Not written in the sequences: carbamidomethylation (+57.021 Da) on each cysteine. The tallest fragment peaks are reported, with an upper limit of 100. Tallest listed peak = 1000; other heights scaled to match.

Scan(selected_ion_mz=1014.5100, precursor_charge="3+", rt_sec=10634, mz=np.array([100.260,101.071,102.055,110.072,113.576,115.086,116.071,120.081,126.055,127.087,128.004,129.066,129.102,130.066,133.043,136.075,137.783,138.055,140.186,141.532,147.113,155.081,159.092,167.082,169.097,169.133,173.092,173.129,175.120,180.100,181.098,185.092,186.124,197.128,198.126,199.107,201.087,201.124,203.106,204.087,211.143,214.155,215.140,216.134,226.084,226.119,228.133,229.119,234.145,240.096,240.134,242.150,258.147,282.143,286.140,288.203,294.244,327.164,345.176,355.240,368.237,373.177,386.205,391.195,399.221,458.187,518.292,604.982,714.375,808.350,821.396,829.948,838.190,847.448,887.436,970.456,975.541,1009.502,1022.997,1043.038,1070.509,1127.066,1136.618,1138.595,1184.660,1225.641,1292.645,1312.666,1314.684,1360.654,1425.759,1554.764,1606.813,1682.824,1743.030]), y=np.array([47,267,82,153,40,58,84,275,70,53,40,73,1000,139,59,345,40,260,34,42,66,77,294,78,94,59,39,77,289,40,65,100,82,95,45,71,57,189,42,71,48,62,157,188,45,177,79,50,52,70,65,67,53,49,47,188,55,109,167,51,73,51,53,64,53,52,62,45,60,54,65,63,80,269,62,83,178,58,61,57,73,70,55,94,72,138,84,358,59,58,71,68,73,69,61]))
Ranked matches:
#1 SKELTTEIDN(deam)NIEQISSYKSEITELR [0.40]
#2 SKELTTEIDNN(deam)IEQISSYKSEITELR [0.40]
#3 SKELTTEIDNNIEQ(deam)ISSYKSEITELR [0.20]
Source protein: Keratin, type I cytoskeletal 10 (KRT10, P13645)
Ions assigned, taking the likeliest candidate: [(175.120, "y1"), (288.203, "y2"), (518.292, "y4"), (847.448, "y7"), (975.541, "y8"), (1138.595, "y9"), (1225.641, "y10"), (1312.666, "y11"), (1425.759, "y12"), (1070.509, "y18++"), (1127.066, "y19++"), (1292.645, "y22++"), (216.134, "b2"), (345.176, "b3"), (173.092, "b3++"), (198.126, "b2-H2O"), (199.107, "b2-NH3"), (327.164, "b3-H2O"), (458.187, "internal-IDN(deam)N"), (101.071, "Q immonium"), (102.055, "E immonium"), (136.075, "Y immonium")]

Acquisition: Sample origin: Homo sapiens. Enzyme used for proteolysis: trypsin. Frag. method: HCD.